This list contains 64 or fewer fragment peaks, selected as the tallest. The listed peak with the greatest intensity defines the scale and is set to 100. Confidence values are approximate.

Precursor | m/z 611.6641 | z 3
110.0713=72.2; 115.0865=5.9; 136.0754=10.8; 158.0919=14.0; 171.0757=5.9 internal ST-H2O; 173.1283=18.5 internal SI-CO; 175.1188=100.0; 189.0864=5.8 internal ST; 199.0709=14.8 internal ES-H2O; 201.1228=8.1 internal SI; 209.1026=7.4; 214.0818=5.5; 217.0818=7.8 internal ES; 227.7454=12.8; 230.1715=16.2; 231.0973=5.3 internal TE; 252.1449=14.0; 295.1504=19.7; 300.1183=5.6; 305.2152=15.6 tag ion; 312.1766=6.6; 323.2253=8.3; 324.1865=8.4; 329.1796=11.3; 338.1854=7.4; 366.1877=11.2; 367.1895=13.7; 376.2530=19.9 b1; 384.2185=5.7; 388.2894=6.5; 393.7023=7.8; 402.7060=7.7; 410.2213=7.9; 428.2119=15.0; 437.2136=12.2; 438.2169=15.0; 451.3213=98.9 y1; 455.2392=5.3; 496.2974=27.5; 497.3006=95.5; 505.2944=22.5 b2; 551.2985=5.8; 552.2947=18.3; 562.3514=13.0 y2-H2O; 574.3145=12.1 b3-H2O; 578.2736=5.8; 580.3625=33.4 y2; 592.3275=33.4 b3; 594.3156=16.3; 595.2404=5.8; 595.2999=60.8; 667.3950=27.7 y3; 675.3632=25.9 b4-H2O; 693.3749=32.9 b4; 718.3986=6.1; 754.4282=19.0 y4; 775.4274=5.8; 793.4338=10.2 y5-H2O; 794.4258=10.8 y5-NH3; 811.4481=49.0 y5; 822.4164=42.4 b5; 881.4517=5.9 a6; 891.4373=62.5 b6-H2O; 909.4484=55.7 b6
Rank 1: [+304.2071]-AESTESIGSSEK[+304.2071]
Assignment confidence: confident, 99%
Mods: a TMTpro tag on the N-terminus and a TMTpro tag on K12 | Elemental formula: C64[13C]14H131N15[15N]4O30 | Calculated monoisotopic mass: 1831.9660 Da | Precursor error: +2.4 ppm | Backbone bonds with an ion: 11 of 11 | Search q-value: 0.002 | Precursor neutral mass: 1831.970 Da

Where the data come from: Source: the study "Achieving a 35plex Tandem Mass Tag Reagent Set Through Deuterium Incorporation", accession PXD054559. Sample origin: Homo sapiens. Sample conditions: material: cells. Peptides were produced with trypsin as the protease. Peptides were fragmented with HCD.